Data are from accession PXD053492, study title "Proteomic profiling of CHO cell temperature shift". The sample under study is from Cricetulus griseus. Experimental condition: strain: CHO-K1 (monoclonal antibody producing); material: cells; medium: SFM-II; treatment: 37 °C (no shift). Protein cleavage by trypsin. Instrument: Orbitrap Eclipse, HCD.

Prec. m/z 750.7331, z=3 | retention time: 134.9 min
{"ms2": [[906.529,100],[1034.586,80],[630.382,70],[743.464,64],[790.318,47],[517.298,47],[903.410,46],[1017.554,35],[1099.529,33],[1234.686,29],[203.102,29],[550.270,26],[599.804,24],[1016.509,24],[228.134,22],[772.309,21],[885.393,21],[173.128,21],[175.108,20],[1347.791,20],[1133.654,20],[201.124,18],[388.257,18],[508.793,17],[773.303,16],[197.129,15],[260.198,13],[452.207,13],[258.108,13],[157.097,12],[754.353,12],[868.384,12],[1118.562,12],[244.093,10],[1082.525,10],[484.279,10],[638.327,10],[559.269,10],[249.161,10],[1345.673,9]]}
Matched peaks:
260.198	y2
388.257	y3
517.298	y4
630.382	y5
743.464	y6
906.529	y7
1034.586	y8
1133.654	y9
1234.686	y10
1347.791	y11
203.102	b2
790.318	b8
903.410	b9
1017.554	y8-17
508.793	y8-18(2+)
772.309	b8-18
773.303	b8-17
885.393	b9-18
1099.529	b11-18
175.108	a2
173.128	int TV-28
201.124	int TV
228.134	int VQ
244.093	int EN
258.108	int EQ
484.279	int LLEQ
Ranked matches:
* TTGSAENEILTVQYLLEQIK [0.99]
Modified residues: none | Elemental formula: C99H164N24O35 | Calculated mass: 2249.1791 Da | Precursor error: -0.7 ppm | Explained intensity: 81% | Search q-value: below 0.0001 | Residues the ladder does not order: G3-E8, I19-K20